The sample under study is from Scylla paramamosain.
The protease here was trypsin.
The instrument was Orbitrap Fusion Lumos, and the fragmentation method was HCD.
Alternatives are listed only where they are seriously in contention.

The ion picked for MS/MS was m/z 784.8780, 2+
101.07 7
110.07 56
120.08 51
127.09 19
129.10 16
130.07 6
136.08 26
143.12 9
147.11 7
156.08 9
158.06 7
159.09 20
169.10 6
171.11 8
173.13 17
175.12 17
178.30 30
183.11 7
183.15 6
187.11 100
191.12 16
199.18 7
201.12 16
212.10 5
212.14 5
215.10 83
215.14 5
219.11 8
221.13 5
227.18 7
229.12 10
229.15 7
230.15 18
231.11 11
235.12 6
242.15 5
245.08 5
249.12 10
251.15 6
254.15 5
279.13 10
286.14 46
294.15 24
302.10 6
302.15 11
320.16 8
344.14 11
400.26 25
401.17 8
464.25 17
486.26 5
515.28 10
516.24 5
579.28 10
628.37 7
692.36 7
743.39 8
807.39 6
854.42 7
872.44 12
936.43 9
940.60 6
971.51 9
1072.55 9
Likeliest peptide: DVAFTVEDLDGIM[+15.9949]K (confidence 99%)
Modifications: oxidation on M13 | Bonds covered: 9 of 13 | Protein: 4-hydroxyphenylpyruvate dioxygenase (O3P69_012295, A0AAW0TD98) | Organism: Scylla paramamosain
Peak annotations:
ion	m/z
y1	147.11
y2	294.15
y4	464.25
y5	579.28
y6	692.36
y7	807.39
y8	936.43
b2	215.10
b3	286.14
y1-H2O	129.10
y2-CH4SO	230.15
y4-CH4SO	400.26
y5-CH4SO	515.28
y6-CH4SO	628.37
y7-CH4SO	743.39
y8-CH4SO	872.44
y9-CH4SO	971.51
y10-CH4SO	1072.55
b5-H2O	516.24
a2	187.11
internal-AFT-H2O	302.15
internal-AFT	320.16
internal-VED	344.14
internal-DLDG	401.17
Imm-F	120.08